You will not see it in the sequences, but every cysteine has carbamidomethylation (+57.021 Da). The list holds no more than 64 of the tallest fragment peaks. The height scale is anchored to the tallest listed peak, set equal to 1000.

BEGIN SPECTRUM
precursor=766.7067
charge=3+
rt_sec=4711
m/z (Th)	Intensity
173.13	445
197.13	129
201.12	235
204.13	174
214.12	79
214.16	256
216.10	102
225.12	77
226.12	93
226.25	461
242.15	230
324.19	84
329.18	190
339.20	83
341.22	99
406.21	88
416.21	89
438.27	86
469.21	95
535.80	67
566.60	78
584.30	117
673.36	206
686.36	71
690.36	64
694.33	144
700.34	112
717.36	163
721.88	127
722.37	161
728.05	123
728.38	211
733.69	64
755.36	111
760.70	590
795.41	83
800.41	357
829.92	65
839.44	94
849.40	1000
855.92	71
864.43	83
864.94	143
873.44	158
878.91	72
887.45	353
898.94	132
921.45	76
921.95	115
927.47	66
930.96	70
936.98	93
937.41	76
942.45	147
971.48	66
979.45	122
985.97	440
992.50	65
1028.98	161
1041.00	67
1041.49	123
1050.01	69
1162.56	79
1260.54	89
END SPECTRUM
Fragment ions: 204.13 = y2, 887.45 = y8, 686.36 = y12++, 721.88 = y13++, 795.41 = y14++, 878.91 = y15++, 979.45 = y17++, 1028.98 = y18++, 242.15 = b2, 341.22 = b3, 829.92 = y15-H3PO4++, 873.44 = y16-H3PO4++, 225.12 = b2-NH3, 324.19 = b3-NH3, 214.16 = a2, 760.70 = p-H2O+++, 722.37 = y13++ isotope
Potential peptides:
- QLVNSS[Phospho]FADLQKPQTELDGK (prob. 85%)
- none of these (prob. 15%)
Modifications: phosphorylation on S6
Elemental formula: C96H157N26O37P
Theoretical neutral mass: 2297.0941 Da
Explained intensity: 29%
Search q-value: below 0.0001
Residues the ladder does not order: Q1-L2, N4-S5, D9-K12, P13-D18, G19-K20

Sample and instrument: Sample species: Arabidopsis thaliana. Experimental condition: strain: Col-0; genotype: wild type; material: shoot; treatment: abscisic acid (ABA); dose: 50 µM; time: 90 min; extract: phosphopeptide enrichment (HAMMOC). The protein sample was treated with trypsin for digestion. For these measurements the instrument was Q Exactive and fragmentation was done by HCD.